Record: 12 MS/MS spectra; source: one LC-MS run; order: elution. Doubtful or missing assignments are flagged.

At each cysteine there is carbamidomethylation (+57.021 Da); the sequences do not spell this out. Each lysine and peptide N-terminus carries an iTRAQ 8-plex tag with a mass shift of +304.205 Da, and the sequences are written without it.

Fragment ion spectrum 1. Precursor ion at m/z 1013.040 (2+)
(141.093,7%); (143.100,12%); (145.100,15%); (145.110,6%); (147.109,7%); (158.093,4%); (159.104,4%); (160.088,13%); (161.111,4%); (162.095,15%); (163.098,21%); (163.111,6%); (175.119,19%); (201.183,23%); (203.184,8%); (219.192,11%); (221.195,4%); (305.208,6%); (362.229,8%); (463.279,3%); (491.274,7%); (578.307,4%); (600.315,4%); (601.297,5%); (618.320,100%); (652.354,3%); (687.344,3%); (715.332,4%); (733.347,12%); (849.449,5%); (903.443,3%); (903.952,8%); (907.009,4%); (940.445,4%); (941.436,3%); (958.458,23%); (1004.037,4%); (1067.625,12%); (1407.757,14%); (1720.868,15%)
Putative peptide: GESGKPGAN[+0.9840]GLSGER
Match confidence: confident
Chemical formula: C70[13C]14H141N25[15N]2O30; Taxon: Homo sapiens
What each peak is: 158.09 (y1-NH3), 175.12 (y1), 362.23 (b1), 463.28 (a2), 491.27 (b2), 578.31 (b3), 600.32 (y6-H2O), 601.30 (y6-NH3), 618.32 (y6), 715.33 (y7-H2O), 733.35 (y7), 940.45 (y10-H2O), 941.44 (y10-NH3), 958.46 (y10), 1004.04 (precursor-H2O 2+), 1067.63 (b5), 1407.76 (b9)

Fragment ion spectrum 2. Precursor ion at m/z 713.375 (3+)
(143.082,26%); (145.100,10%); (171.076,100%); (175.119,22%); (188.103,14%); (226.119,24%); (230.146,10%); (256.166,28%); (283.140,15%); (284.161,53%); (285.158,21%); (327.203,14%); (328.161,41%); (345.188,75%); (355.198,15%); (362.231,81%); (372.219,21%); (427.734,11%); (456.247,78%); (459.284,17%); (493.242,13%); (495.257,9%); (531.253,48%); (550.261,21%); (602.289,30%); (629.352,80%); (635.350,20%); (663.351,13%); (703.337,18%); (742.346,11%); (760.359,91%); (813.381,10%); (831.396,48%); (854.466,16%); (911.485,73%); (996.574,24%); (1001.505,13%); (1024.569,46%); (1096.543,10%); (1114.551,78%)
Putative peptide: GPP[+15.9949]GPQGLP[+15.9949]GLAGTAGEP[+15.9949]GR
Match confidence: leaning
What each peak is: 143.08 (internal P[+15.9949]G-CO), 171.08 (internal P[+15.9949]G), 175.12 (y1), 226.12 (internal PQ), 283.14 (internal GPQ), 284.16 (internal GLP[+15.9949]), 328.16 (y3-NH3), 345.19 (y3), 355.20 (internal P[+15.9949]GLA), 362.23 (b1), 459.28 (b2), 493.24 (internal PP[+15.9949]GPQ), 531.25 (y5), 550.26 (internal PP[+15.9949]GPQG), 602.29 (y6), 629.35 (b4), 703.34 (y7), 742.35 (y8-H2O), 760.36 (y8), 813.38 (y9-H2O), 831.40 (y9), 854.47 (b6), 911.49 (b7), 996.57 (a8), 1001.51 (y11), 1024.57 (b8), 1096.54 (y12-H2O), 1114.55 (y12)

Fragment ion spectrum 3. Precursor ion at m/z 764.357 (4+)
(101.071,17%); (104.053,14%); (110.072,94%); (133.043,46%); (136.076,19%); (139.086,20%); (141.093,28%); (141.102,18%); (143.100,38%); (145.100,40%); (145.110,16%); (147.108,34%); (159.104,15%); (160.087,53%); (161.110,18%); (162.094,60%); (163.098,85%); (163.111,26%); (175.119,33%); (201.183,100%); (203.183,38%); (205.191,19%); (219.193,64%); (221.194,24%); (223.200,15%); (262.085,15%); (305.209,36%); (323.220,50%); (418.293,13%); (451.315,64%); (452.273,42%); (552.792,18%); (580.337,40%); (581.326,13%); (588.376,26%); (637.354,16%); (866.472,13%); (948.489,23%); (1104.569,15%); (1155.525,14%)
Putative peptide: FQGQTCEMCQTCLGVCAEHK picked at isotope +2
Match confidence: fairly confident
Chemical formula: C111[13C]14H202N36[15N]2O40S5; Taxon: Homo sapiens
What each peak is: 101.07 (immonium Q), 104.05 (immonium M), 110.07 (immonium H), 133.04 (immonium C(cam)), 305.21 (intact tag), 451.32 (y1), 452.27 (b1), 552.79 (y7 2+), 580.34 (b2), 588.38 (y2), 637.35 (b3), 866.47 (b5), 948.49 (y5), 1104.57 (y7), 1155.53 (b7)

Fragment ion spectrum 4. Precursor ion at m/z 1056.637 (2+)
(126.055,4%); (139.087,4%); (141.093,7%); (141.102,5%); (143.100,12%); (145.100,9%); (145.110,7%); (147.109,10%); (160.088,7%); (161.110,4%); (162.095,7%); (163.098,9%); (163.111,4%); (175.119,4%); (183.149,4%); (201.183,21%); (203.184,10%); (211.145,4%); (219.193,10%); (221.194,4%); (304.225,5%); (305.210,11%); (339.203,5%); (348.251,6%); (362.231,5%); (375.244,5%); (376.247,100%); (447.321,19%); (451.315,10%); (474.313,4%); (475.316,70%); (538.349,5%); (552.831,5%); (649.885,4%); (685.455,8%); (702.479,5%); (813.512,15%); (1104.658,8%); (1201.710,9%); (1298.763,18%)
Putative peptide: AVPLQPPPPLTSASK picked at isotope +1
Match confidence: confident
Chemical formula: C83[13C]14H163N23[15N]2O26; Taxon: Homo sapiens
What each peak is: 183.15 (internal PL-CO), 211.15 (internal PL), 305.21 (intact tag), 339.20 (internal PLQ), 348.25 (a1), 376.25 (b1), 447.32 (a2), 451.32 (y1), 475.32 (b2), 538.35 (y2), 552.83 (y8 2+), 649.89 (y10 2+), 685.46 (b4), 813.51 (b5), 1104.66 (b8), 1201.71 (b9), 1298.76 (y10)

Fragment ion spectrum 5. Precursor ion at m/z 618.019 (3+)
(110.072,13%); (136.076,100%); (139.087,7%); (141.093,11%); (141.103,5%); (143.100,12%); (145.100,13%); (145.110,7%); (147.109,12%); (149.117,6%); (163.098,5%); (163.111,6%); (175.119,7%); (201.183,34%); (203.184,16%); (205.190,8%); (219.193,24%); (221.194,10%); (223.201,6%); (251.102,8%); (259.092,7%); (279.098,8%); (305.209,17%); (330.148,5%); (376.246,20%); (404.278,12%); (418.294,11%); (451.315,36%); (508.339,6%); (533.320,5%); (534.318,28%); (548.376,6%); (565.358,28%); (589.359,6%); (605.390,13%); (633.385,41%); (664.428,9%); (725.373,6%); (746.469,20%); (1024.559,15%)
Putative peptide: ATGVLYDYVNK picked at isotope +1
Match confidence: confident
Chemical formula: C71[13C]14H135N19[15N]2O24; Taxon: Homo sapiens
What each peak is: 136.08 (immonium Y), 251.10 (internal YD-CO), 279.10 (internal YD), 305.21 (intact tag), 376.25 (b1), 451.32 (y1), 534.32 (b3), 565.36 (y2), 605.39 (a4), 633.39 (b4), 664.43 (y3), 746.47 (b5), 1024.56 (b7)

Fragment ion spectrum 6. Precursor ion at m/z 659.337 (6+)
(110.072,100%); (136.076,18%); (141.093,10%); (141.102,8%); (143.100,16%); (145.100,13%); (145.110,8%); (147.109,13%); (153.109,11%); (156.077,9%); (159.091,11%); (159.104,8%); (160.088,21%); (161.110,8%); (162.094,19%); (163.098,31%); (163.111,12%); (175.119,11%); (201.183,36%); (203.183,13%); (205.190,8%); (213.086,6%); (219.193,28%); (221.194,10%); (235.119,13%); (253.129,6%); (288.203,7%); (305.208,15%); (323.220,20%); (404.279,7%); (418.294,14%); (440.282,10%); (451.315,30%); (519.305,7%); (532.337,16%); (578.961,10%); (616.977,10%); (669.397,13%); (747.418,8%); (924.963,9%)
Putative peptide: LNHPVTHVDQSSDNIIIETLNHEHYECK
Match confidence: tentative
What each peak is: 110.07 (immonium H), 136.08 (immonium Y), 418.29 (b1), 451.32 (y1), 532.34 (b2), 578.96 (b13 3+), 616.98 (b14 3+), 669.40 (b3), 924.96 (b14 2+)

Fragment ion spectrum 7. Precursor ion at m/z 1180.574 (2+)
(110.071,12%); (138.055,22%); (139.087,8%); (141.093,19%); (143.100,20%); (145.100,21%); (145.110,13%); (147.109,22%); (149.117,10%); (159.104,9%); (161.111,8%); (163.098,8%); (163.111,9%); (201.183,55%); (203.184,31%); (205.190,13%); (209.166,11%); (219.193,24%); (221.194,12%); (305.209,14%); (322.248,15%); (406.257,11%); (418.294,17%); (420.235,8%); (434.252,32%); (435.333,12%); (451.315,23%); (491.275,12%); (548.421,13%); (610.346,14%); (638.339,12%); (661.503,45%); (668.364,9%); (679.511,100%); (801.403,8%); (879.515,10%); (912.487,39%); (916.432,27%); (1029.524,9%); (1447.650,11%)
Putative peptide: EGFYDLSSEDPFGCK picked at isotope +1
Match confidence: confident
Chemical formula: C91[13C]14H155N23[15N]2O34S; Taxon: Homo sapiens
What each peak is: 305.21 (intact tag), 406.26 (a1), 434.25 (b1), 451.32 (y1), 491.28 (b2), 610.35 (a3), 638.34 (b3), 668.36 (y3), 801.40 (b4), 912.49 (y5), 916.43 (b5), 1029.52 (b6), 1447.65 (b10)

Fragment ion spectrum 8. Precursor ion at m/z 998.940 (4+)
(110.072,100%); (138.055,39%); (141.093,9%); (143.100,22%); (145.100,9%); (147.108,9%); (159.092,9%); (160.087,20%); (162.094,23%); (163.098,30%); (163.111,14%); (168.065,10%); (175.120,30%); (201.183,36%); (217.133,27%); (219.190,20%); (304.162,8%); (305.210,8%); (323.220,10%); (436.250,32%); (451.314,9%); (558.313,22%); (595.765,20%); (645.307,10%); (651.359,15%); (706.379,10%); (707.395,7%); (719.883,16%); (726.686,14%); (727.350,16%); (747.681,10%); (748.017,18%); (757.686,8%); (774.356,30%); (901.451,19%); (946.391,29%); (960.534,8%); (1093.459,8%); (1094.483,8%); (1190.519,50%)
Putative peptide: MVTALGTHWHPEHFCCVSCGEPFGDEGFHER picked at isotope +2
Match confidence: fairly confident
Chemical formula: C167[13C]7H248N49[15N]O51S4; Taxon: Homo sapiens
What each peak is: 110.07 (immonium H), 159.09 (immonium W), 175.12 (y1), 304.16 (y2), 305.21 (intact tag), 436.25 (b1), 558.31 (b8 2+), 595.77 (y10 2+), 645.31 (y5), 651.36 (b9 2+), 707.40 (b4), 719.88 (b10 2+), 774.36 (y6), 901.45 (b13 2+), 946.39 (y8), 960.53 (b7-H2O), 1093.46 (y9), 1190.52 (y10)

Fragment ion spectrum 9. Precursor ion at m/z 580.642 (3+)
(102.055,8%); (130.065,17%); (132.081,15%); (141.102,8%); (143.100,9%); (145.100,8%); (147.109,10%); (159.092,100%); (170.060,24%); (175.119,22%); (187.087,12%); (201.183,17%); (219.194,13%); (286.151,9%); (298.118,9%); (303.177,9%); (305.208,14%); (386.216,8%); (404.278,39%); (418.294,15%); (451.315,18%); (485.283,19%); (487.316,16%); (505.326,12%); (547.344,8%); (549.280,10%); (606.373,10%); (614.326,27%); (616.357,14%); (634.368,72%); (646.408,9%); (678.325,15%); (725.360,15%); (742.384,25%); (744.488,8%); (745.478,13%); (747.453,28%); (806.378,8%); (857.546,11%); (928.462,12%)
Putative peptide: VTEIWQEVM[+15.9949]QR picked at isotope +1
Match confidence: confident
Chemical formula: C69[13C]7H123N20[15N]O23S; Taxon: Homo sapiens
What each peak is: 102.06 (immonium E), 159.09 (immonium W), 175.12 (y1), 286.15 (y2-NH3), 303.18 (y2), 386.22 (y3-CH4SO), 404.28 (b1), 485.28 (y4-CH4SO), 487.32 (b2-H2O), 505.33 (b2), 549.28 (y4), 606.37 (a3), 614.33 (y5-CH4SO), 616.36 (b3-H2O), 634.37 (b3), 678.33 (y5), 742.38 (y6-CH4SO), 747.45 (b4), 806.38 (y6), 928.46 (y7-CH4SO)

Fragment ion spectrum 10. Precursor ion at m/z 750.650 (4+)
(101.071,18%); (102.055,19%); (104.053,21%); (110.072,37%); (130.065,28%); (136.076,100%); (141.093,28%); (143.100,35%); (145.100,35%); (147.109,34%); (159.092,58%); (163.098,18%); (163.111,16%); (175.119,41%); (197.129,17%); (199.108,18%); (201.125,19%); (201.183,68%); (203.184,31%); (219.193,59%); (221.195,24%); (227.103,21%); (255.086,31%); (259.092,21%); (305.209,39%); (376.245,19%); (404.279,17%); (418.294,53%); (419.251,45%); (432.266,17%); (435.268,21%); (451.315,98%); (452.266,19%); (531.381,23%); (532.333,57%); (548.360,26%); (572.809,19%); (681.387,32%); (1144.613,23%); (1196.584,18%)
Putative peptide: FTQVTPTSLSAQWTPPNVQLTGYR picked at isotope +3
Match confidence: tentative
Competing matches: IICDNTGITTVSRDIFRANIYPR (doubtful)
What each peak is (first sequence): 101.07 (immonium Q), 136.08 (immonium Y), 159.09 (immonium W), 175.12 (y1), 572.81 (y10 2+), 681.39 (b3), 1144.61 (y10)

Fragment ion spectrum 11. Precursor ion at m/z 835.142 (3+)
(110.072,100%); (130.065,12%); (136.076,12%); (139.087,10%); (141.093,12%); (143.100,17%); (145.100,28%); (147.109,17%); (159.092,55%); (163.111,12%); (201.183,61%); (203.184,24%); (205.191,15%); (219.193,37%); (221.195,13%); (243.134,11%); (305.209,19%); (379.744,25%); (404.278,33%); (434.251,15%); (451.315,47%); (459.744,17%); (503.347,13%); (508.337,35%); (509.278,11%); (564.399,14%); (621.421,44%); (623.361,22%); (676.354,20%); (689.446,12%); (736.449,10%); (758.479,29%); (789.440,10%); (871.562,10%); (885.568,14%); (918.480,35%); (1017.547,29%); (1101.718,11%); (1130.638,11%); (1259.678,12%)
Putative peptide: ENQLEVLEVSWLHGLK picked at isotope +1
Match confidence: confident
Chemical formula: C100[13C]14H184N28[15N]2O32; Taxon: Homo sapiens
What each peak is: 110.07 (immonium H), 159.09 (immonium W), 243.13 (internal LE), 305.21 (intact tag), 379.74 (y4 2+), 434.25 (b1), 451.32 (y1), 564.40 (y2), 621.42 (y3), 676.35 (b3), 758.48 (y4), 789.44 (b4), 871.56 (y5), 918.48 (b5), 1017.55 (b6), 1130.64 (b7), 1259.68 (b8)

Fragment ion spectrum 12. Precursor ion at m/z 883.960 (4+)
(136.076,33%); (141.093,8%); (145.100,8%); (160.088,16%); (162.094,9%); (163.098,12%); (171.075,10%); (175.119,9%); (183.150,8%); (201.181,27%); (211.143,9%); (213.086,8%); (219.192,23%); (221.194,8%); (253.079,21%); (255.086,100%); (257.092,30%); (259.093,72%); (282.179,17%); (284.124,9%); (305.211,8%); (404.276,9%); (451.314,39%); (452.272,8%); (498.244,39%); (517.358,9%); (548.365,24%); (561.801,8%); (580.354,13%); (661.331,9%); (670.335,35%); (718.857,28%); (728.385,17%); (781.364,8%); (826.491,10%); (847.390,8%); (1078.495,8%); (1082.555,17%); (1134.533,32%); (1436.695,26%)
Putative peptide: VLSSSGSEAAVPSVCFLVPPPNQEAQEAVTR picked at isotope +2
Match confidence: tentative
What each peak is: 175.12 (y1), 305.21 (intact tag), 404.28 (b1), 517.36 (b2), 661.33 (y12-H2O 2+), 670.34 (y12 2+), 718.86 (y13 2+), 1436.70 (y13)

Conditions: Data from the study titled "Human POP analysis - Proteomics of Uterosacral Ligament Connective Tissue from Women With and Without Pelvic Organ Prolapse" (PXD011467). The sample was sourced from Homo sapiens. Sample details: material: uterosacral ligament connective tissue. The digest was prepared with trypsin. The instrument in this experiment was Q Exactive.